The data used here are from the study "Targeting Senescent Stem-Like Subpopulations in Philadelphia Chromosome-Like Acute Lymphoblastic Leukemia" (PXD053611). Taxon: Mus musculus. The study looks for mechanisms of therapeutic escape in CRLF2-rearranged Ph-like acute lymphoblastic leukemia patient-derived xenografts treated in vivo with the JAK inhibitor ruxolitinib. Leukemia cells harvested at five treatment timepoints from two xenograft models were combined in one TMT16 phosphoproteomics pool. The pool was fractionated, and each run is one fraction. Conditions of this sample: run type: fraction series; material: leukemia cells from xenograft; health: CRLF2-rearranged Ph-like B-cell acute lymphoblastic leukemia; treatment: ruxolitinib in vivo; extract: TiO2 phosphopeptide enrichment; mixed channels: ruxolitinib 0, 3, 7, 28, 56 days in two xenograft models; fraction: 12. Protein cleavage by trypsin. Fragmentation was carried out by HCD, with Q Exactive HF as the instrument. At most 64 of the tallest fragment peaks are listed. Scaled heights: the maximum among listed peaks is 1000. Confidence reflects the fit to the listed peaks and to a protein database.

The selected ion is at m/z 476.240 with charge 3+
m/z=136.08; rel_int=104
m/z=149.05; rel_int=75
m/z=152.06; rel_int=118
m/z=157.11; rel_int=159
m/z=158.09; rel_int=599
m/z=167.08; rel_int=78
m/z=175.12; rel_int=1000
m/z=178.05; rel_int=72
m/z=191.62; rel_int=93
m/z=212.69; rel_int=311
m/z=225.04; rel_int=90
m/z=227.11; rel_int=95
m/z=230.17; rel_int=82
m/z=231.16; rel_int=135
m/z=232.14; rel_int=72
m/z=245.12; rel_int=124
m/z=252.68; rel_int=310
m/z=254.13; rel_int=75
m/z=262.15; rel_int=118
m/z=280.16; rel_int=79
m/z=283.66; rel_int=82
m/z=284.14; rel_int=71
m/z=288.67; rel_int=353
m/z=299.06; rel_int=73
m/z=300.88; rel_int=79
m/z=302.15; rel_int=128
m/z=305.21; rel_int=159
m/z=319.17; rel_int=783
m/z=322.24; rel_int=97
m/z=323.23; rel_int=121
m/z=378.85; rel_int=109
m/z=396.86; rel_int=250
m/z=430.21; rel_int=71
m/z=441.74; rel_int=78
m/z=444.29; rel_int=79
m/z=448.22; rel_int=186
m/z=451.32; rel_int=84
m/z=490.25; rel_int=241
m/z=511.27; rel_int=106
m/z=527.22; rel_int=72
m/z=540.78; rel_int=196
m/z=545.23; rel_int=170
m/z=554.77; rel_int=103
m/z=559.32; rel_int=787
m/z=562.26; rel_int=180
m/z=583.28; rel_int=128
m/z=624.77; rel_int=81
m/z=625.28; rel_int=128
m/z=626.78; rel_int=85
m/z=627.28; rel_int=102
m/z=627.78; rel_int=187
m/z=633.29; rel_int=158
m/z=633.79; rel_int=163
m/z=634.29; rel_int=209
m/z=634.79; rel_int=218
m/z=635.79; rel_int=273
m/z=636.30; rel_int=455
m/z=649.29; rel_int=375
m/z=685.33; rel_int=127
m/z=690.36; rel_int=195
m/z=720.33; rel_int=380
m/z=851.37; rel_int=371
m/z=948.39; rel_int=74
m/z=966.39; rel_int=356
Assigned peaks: 157.11 = y1-18, 158.09 = y1-17, 175.12 = y1, 231.16 = b1^2, 245.12 = y2-17, 262.15 = y2, 280.16 = b2-17^2, 288.67 = b2^2, 302.15 = y3-17, 305.21 = cleaved tag, 319.17 = y3, 430.21 = y4-18, 448.22 = y4, 490.25 = b6^2, 545.23 = y5-17, 554.77 = b7^2, 559.32 = b2-17, 562.26 = y5, 583.28 = b8^2, 649.29 = y6, 690.36 = b3-17, 720.33 = y7, 851.37 = y8, 948.39 = y9-18, 966.39 = y9
Candidate: [TMTpro]-RDMASNEGSR (confidence 99%)
Molecular formula: C49[13C]7H96N18[15N]2O21S | Monoisotopic mass: 1425.6955 Da | Matched intensity: 58% | Backbone bonds with an ion: 9 of 9 | Precursor neutral mass: 1425.698 Da | Order not shown by the fragments: none